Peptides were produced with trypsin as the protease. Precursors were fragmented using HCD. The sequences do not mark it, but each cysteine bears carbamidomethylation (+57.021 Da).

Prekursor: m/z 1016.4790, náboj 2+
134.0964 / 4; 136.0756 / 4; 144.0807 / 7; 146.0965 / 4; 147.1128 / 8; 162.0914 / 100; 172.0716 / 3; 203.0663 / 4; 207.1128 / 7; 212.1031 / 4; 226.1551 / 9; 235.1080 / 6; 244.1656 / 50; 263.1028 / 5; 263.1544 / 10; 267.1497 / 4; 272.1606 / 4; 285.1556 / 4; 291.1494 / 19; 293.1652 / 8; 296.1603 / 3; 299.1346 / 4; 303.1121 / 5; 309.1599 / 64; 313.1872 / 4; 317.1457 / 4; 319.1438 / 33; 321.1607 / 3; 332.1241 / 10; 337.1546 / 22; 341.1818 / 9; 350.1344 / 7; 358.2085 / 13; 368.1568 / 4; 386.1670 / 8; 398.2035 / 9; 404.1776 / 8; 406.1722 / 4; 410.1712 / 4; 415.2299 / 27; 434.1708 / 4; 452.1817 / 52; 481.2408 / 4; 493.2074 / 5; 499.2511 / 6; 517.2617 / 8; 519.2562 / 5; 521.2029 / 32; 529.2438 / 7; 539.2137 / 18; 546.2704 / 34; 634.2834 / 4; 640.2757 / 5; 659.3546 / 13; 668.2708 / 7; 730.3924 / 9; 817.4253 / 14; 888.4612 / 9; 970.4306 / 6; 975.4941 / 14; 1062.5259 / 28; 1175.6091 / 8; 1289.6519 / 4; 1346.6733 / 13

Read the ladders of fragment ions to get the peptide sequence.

Taking the precursor at m/z 1016.4790 with its charge of 2+, we get a neutral mass of 2030.943 Da.

Take water plus a proton (19.018) as the start and read the y series from the C-terminus:
y1 147.1128: +128.0950 = K
y2 244.1656: +97.0528 = P
y3 358.2085: +114.0429 = N
y4 415.2299: +57.0214 = G
y5 546.2704: +131.0405 = M
y6 659.3546: +113.0842 = L/I
y7 730.3924: +71.0378 = A
y8 817.4253: +87.0329 = S
y9 888.4612: +71.0359 = A
y10 975.4941: +87.0329 = S
y11 1062.5259: +87.0318 = S
y12 1175.6091: +113.0832 = L/I
y13 1289.6519: +114.0428 = N
y14 1346.6733: +57.0214 = G
Whole peptide (MH+) minus the last y ion: 685.28 = a gap, left open

b ladder from the N-terminus, baseline proton = 1.007:
b? 337.1546: +336.1473 = a gap, left open
b? 452.1817: +115.0271 = D
b? 539.2137: +87.0320 = S
b? 970.4306: +431.2169 = a gap, left open

Across the two ladders, b 539.2137 to the complement of y 1346.6733: 147.07 = F

That gives {336.1473}DSFGNLSSASALMGNPK; these steps do not settle the rest. Leu and Ile weigh the same, so both are written L.

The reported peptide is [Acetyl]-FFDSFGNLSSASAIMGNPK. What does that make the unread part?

336.1473 Da is [Acetyl]-FF, whose residues add up to 336.147.
Peptide mass: 2030.941 Da (calculated).

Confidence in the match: near certain, 99%
Matched peaks:
147.1128  y1
162.0914  a1
172.0716  int GN
203.0663  int DS
207.1128  int SF-CO
212.1031  int NP
226.1551  y2-H2O
235.1080  int SF
244.1656  y2
263.1028  int FD
272.1606  int SAI
285.1556  int GNL
303.1121  int MGN
309.1599  a2
317.1457  int SASA
319.1438  b2-H2O
332.1241  int FDS-H2O
337.1546  b2
341.1818  y3-NH3
350.1344  int FDS
358.2085  y3
398.2035  y4-NH3
406.1722  int SFGN
415.2299  y4
434.1708  b3-H2O
452.1817  b3
521.2029  b4-H2O
529.2438  y5-NH3
539.2137  b4
546.2704  y5
659.3546  y6
668.2708  b5-H2O
730.3924  y7
817.4253  y8
888.4612  y9
970.4306  b8
975.4941  y10
1062.5259  y11
1175.6091  y12
1289.6519  y13
1346.6733  y14